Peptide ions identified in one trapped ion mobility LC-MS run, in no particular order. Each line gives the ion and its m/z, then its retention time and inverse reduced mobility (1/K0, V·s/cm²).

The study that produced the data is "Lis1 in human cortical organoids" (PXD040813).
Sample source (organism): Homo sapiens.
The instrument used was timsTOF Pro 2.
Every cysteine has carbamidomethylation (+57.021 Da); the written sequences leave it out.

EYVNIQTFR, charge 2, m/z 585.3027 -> 1/K0 0.872, RT 43.5 min
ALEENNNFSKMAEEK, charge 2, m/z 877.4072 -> 1/K0 1.066, RT 26.5 min
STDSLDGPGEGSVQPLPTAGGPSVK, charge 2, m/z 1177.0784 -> 1/K0 1.176, RT 48.3 min
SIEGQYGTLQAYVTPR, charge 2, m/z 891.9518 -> 1/K0 1.058, RT 54.6 min
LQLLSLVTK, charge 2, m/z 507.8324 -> 1/K0 0.817, RT 61.4 min
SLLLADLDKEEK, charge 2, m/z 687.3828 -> 1/K0 0.996, RT 45.5 min
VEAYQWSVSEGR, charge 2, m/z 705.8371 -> 1/K0 0.944, RT 38.0 min
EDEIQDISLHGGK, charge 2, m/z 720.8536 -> 1/K0 0.959, RT 40.5 min
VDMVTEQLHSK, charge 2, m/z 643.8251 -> 1/K0 0.939, RT 22.9 min
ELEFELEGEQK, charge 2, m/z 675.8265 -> 1/K0 0.935, RT 46.6 min
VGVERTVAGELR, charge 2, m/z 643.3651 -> 1/K0 0.940, RT 56.9 min
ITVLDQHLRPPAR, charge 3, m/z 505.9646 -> 1/K0 0.821, RT 35.0 min
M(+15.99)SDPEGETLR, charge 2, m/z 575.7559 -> 1/K0 0.820, RT 32.2 min
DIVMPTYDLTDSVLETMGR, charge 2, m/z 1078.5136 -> 1/K0 1.158, RT 90.6 min
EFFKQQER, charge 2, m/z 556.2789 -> 1/K0 0.854, RT 11.4 min
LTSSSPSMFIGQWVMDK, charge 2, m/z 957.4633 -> 1/K0 1.104, RT 73.8 min
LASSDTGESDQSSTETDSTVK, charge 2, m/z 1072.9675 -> 1/K0 1.132, RT 16.0 min
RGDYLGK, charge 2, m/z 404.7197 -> 1/K0 0.773, RT 3.9 min
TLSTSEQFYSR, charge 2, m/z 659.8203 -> 1/K0 0.913, RT 29.3 min
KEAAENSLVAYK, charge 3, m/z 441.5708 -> 1/K0 0.741, RT 17.5 min
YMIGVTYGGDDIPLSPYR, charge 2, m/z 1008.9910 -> 1/K0 1.139, RT 68.6 min
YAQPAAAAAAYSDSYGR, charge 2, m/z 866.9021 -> 1/K0 1.017, RT 37.9 min
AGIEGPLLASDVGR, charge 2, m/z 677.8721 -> 1/K0 0.935, RT 50.1 min
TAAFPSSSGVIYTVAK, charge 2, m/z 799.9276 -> 1/K0 1.023, RT 52.1 min
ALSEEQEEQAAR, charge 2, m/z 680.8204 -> 1/K0 0.909, RT 12.5 min
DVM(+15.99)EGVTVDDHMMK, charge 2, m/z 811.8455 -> 1/K0 1.037, RT 34.1 min
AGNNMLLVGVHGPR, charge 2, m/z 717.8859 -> 1/K0 0.986, RT 37.3 min
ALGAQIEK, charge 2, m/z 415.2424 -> 1/K0 0.745, RT 11.4 min
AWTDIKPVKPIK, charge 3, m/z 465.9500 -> 1/K0 0.754, RT 33.3 min
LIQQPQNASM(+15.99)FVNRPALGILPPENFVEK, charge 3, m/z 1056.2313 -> 1/K0 1.040, RT 68.0 min
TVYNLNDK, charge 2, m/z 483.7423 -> 1/K0 0.778, RT 15.9 min